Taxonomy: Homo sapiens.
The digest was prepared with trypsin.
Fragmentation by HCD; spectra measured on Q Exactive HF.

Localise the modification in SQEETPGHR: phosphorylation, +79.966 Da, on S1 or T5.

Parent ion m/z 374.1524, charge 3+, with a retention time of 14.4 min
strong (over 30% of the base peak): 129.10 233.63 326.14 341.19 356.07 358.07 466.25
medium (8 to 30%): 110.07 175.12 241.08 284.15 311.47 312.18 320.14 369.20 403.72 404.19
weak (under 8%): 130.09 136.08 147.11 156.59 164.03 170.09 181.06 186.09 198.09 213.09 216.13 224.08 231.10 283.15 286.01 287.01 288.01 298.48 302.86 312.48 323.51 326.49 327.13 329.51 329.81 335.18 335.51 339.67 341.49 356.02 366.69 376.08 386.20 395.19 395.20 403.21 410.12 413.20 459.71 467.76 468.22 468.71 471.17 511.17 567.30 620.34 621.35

It is S1, and not T5, that fits y5^2 at 284.15, y7^2 at 413.20 and y5 at 567.30. With the modification at S1, the peptide reads S[Phospho]QEETPGHR.

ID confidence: very likely
Next best: SQEET[Phospho]PGHR (long shot)
Labelled peaks (best match):
110.07  Imm-H
156.59  y2^2
175.12  y1
198.09  b2-H3PO4
233.63  y4^2
284.15  y5^2
312.18  y2
327.13  b3-H3PO4
339.67  y6-H2O^2
341.49  prec-H3PO4^3
369.20  y3
404.19  y7-H2O^2
413.20  y7^2
466.25  y4
468.22  y8-H2O^2
468.71  y8-NH3^2
567.30  y5